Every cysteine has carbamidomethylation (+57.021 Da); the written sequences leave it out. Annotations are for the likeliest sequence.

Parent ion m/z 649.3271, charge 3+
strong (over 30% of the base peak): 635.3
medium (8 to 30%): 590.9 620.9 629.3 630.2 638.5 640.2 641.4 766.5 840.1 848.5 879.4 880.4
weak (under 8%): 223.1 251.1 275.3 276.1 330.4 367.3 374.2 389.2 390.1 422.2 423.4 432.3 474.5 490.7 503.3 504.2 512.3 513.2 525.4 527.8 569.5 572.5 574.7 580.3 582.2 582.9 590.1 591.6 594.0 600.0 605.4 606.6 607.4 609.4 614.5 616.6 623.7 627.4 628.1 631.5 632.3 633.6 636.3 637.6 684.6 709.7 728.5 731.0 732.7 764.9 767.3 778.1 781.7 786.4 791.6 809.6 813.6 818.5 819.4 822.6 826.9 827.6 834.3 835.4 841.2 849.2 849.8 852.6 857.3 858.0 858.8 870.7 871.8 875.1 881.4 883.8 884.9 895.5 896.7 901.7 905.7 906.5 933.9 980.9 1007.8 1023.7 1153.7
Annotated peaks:
590.9 → y10^2
629.3 → b5
766.5 → b6 +H
1023.7 → b8 +KE
512.3 → b8^2
826.9 → b14^2
630.2 → b5 iso1
Best hit: [+42.0106]-VM[+15.9949]LVKHKESGNHYAM[+15.9949]K (90%)
PTMs: acetylation on the N-terminus, oxidation on M2 and oxidation on M15 | Error: +2.3 ppm | Share of listed intensity explained: 15% | Protein: cAMP-dependent protein kinase catalytic subunit alpha (Prkaca, P05132) | Location: 58-73 | Organism: Mus musculus | Observed mass: 1944.959 Da

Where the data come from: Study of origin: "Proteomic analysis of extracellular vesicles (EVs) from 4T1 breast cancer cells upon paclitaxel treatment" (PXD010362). Organism: Mus musculus. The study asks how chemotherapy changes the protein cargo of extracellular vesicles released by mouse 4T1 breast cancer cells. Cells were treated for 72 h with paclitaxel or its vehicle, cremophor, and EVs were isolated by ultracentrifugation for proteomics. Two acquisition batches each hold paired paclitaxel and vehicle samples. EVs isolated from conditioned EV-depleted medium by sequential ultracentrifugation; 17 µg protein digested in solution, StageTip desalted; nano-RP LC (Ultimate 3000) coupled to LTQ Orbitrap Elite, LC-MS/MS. Instrument | LTQ Orbitrap Elite. Fragment masses are of low resolution, good to about 0.5 m/z.